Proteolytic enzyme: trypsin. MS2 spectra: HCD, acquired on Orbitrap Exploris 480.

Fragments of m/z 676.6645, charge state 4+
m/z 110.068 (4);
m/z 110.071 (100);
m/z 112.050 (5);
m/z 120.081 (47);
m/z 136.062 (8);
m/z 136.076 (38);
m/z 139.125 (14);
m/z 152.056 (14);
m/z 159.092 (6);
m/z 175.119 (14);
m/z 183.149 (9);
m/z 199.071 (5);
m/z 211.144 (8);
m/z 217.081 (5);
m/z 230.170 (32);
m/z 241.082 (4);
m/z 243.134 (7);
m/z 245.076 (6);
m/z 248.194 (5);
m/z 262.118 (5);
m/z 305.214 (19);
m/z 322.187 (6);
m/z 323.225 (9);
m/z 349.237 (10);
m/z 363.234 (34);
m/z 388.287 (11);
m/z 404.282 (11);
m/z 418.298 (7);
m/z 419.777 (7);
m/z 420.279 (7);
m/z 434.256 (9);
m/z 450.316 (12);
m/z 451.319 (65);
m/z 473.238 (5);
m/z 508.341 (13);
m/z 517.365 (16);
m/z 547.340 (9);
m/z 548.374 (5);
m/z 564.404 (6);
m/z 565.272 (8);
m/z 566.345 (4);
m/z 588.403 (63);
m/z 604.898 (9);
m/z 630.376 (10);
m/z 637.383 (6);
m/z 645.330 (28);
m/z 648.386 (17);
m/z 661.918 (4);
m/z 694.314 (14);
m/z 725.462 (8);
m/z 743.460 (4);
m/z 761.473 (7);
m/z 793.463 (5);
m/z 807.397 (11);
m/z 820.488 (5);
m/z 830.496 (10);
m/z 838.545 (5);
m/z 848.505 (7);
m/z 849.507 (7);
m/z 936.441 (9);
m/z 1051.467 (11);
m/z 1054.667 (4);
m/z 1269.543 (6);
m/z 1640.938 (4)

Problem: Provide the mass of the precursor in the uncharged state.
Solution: 2702.629 Da, found by subtracting 1.00728 from the m/z and multiplying the difference by 4.

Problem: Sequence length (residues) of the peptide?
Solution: 16 amino acid residues.

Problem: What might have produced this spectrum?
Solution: (tmtpro)-VLAHLAPLFDNPK(tmtpro)LDK(tmtpro) - firm

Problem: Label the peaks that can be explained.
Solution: 110.071 = imm(H) | 120.081 = imm(F) | 183.149 = int. PL-CO | 211.144 = int. PL | 305.214 = intact tag | 322.187 = int. LAH | 363.234 = b4 2+ | 404.282 = b1 | 419.777 = b5 2+ | 420.279 = b5 2+ 13C | 451.319 = y1 | 473.238 = int. PLFD | 517.365 = b2 | 566.345 = y2 | 588.403 = b3 | 604.898 = y5 2+ | 661.918 = y6 2+ | 725.462 = b4 | 838.545 = b5 | 849.507 = y9 2+